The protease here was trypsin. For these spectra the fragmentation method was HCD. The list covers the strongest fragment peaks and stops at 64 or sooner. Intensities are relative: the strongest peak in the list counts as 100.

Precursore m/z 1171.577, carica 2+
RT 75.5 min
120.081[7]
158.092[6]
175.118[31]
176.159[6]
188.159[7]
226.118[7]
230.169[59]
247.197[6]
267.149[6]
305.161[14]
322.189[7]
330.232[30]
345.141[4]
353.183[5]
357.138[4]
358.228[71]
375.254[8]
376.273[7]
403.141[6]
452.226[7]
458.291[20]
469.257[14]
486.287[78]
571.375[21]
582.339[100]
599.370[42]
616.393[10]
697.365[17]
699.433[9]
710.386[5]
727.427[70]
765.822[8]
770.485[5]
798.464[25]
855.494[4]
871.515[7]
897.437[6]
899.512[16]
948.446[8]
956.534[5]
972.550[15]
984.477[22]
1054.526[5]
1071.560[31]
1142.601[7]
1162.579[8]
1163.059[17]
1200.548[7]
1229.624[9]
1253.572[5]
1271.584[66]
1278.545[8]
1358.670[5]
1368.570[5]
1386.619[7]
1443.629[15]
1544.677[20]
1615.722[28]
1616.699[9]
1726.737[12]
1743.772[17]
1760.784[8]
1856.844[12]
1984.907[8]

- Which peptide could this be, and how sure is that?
  #1 (tmt)-QQLQATGDASESAEDIFFR 99%

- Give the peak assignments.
  m/z 175.12: y1 +R
m/z 322.19: y2 +F
m/z 469.26: y3 +F
m/z 582.34: y4 +I
m/z 697.37: y5 +D
m/z 897.44: y7 +AE
m/z 984.48: y8 +S
m/z 1200.55: y10 +SE
m/z 1271.58: y11 +A
m/z 1386.62: y12 +D
m/z 1443.63: y13 +G
m/z 1544.68: y14 +T
m/z 1615.72: y15 +A
m/z 1743.77: y16 +Q
m/z 1856.84: y17 +L
m/z 1984.91: y18 +Q
m/z 358.23: b1 +(tmt)-Q
m/z 486.29: b2 +Q
m/z 599.37: b3 +L
m/z 727.43: b4 +Q
m/z 798.46: b5 +A
m/z 899.51: b6 +T
m/z 956.53: b7 +G
m/z 1071.56: b8 +D
m/z 1142.60: b9 +A
m/z 1229.62: b10 +S
m/z 1358.67: b11 +E
m/z 158.09: y1-NH3
m/z 305.16: y2-NH3
m/z 452.23: y3-NH3
m/z 1253.57: y11-H2O
m/z 1726.74: y16-NH3
m/z 1054.53: b8-NH3
m/z 330.23: a1
m/z 458.29: a2
m/z 571.38: a3
m/z 699.43: a4
m/z 871.52: a6
m/z 1162.58: prec-H2O++
m/z 1163.06: prec-NH3++
m/z 345.14: internal-ATGD
m/z 403.14: internal-DASE
m/z 120.08: imm. F
m/z 230.17: intact tag

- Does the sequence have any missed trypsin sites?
  The peptide contains none.